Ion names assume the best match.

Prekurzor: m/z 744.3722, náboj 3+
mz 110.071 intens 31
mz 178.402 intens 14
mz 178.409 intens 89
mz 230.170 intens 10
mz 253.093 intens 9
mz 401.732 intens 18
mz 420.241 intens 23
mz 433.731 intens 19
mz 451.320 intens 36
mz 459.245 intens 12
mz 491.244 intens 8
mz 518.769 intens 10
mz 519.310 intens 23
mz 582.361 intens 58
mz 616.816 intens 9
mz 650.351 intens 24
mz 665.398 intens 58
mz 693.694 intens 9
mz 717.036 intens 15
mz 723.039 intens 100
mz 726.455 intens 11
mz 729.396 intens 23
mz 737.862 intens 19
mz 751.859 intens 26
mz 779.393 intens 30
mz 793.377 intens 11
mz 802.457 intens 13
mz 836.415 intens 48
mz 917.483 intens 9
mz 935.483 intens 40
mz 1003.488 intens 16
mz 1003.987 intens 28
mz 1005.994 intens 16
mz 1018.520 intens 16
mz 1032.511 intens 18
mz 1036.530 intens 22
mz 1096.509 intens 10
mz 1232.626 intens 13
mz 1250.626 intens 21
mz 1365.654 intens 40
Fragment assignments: 451.320 is y(1) +K(+304.21); 582.361 is y(2) +M; 729.396 is y(3) +M(+15.99); 433.731 is y(4)^2 +H; 491.244 is y(5)^2 +D; 1096.509 is y(6) +D; 420.241 is b(1) +(+304.21)-D; 519.310 is b(2) +V; 650.351 is b(3) +M; 779.393 is b(4) +E; 836.415 is b(5) +G; 935.483 is b(6) +V; 1036.530 is b(7) +T; 1250.626 is b(9) +VD; 1365.654 is b(10) +D; 751.859 is b(11)^2 +H; 665.398 is y(3)-CH4SO; 802.457 is y(4)-CH4SO; 401.732 is y(4)-CH4SO^2; 917.483 is y(5)-CH4SO; 459.245 is y(5)-CH4SO^2; 1032.511 is y(6)-CH4SO; 1018.520 is b(7)-H2O; 1232.626 is b(9)-H2O; 723.039 is precursor-CH4SO^3; 253.093 is DH internal; 110.071 is imm H
Candidates, best first: {"(+304.21)-DVMEGVTVDDHM(+15.99)MK(+304.21)": "very strong, 98%"}
Chemical formula: C81[13C]14H157N19[15N]4O31S3 | Calculated monoisotopic mass: 2230.0929 Da | Error: +0.8 ppm | Intensity explained: 74% | Cleavages seen: 13 of 13 | Protein's organism: Homo sapiens | Measured neutral mass: 2230.095 Da | Order not fixed by the main ion series: none

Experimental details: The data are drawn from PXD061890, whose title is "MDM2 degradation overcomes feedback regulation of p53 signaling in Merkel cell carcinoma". The biological material was derived from Homo sapiens. The enzyme used for digestion was trypsin. Data were collected with HCD fragmentation on Orbitrap Fusion Lumos.